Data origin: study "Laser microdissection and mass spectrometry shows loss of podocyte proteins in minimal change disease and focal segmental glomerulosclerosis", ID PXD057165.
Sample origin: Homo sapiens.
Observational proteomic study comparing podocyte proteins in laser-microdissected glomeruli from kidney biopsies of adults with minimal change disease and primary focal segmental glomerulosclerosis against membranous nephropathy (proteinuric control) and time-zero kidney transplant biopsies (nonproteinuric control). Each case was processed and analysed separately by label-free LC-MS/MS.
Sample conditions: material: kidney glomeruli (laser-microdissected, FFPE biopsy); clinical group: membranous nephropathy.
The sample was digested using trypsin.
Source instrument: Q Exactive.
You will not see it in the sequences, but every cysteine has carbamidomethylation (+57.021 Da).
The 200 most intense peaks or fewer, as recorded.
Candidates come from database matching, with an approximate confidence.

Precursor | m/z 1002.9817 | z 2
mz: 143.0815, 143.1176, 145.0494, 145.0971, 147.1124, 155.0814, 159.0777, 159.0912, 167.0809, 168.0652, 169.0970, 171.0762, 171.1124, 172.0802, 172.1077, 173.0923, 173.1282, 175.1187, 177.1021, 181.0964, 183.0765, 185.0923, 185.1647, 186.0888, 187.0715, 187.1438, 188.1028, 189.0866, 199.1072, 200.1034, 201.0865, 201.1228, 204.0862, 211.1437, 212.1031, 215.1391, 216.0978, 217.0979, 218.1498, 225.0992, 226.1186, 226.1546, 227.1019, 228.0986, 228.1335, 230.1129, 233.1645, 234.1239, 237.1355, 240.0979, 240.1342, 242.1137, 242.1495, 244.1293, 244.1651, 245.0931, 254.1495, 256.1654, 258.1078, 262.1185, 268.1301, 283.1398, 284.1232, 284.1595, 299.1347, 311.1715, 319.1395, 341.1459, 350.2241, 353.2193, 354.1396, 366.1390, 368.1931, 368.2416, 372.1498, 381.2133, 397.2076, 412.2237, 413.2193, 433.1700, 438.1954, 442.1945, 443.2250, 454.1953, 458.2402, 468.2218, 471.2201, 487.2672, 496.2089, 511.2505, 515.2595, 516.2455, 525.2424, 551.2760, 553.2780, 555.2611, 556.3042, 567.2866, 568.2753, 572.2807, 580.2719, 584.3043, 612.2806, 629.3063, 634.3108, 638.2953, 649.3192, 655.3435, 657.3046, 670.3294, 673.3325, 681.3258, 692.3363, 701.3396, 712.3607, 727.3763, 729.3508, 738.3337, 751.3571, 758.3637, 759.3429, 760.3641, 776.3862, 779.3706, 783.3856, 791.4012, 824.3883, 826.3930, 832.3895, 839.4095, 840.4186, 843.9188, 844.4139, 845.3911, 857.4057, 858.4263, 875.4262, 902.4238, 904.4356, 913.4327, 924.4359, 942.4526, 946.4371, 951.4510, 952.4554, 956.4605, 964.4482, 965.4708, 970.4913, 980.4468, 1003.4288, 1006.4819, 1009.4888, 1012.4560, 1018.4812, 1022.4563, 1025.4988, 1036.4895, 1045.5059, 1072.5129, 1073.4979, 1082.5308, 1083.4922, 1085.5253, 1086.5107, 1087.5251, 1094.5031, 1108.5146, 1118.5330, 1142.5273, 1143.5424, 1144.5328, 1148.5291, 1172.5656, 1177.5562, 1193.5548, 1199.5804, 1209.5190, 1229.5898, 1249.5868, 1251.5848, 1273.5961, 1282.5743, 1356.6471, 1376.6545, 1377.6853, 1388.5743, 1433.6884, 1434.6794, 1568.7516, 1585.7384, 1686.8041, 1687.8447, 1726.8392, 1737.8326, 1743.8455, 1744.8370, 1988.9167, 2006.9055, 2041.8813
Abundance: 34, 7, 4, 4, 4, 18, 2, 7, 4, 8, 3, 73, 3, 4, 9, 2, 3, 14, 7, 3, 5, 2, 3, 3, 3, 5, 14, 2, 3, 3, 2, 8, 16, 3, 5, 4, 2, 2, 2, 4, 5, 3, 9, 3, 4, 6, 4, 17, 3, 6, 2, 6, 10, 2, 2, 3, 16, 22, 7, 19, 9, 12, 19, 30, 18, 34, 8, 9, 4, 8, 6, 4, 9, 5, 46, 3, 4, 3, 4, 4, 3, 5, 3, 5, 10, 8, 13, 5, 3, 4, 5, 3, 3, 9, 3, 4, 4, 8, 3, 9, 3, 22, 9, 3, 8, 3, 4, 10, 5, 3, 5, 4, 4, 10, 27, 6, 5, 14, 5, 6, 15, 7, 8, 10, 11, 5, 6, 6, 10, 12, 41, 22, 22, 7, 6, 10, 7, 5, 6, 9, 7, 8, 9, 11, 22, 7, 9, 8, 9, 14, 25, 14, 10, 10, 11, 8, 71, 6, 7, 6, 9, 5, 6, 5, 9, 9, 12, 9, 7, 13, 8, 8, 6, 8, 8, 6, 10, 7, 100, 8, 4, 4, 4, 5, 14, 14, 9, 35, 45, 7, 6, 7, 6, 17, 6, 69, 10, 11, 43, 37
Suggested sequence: NFGPK(fo)GFGFGQGAGALVHSE (confidence 90%)
Modifications: formylation on K5
Calculated mass: 2003.9490 Da
Precursor mass error: -0.1 ppm
Cleavages seen: 13 of 19
Organism: Homo sapiens
Residues the ladder does not order: N1-F2, P4-K5, G10-Q11, G12-A13, H18-E20
What each peak is: 372.1498 y3+, 471.2201 y4+, 584.3043 y5+, 655.3435 y6+, 712.3607 y7+, 840.4186 y9+, 1025.4988 y11+, 1172.5656 y12+, 1229.5898 y13+, 1376.6545 y14+, 1433.6884 y15+, 1686.8041 y17+, 843.9188 y17++, 1743.8455 y18+, 262.1185 b2+, 319.1395 b3+, 572.2807 b5+, 629.3063 b6+, 980.4468 b9+, 354.1396 y3-H2O+, 951.4510 y10-NH3+, 1726.8392 y18-NH3+, 245.0931 b2-NH3+, 555.2611 b5-NH3+, 612.2806 b6-NH3+, 758.3637 b7-H2O+, 759.3429 b7-NH3+, 1148.5291 b11-NH3+, 638.2953 b13-H2O++, 234.1239 a2+, 186.0888 int GAG, 200.1034 int AGA, 242.1495 int GAL, 311.1715 int GPK(fo), 368.1931 int GPK(fo)G, 458.2402 int FGPK(fo), 515.2595 int PK(fo)GFG, 844.4139 y17++ M+1, 1434.6794 y15+ M+1, 1744.8370 y18+ M+1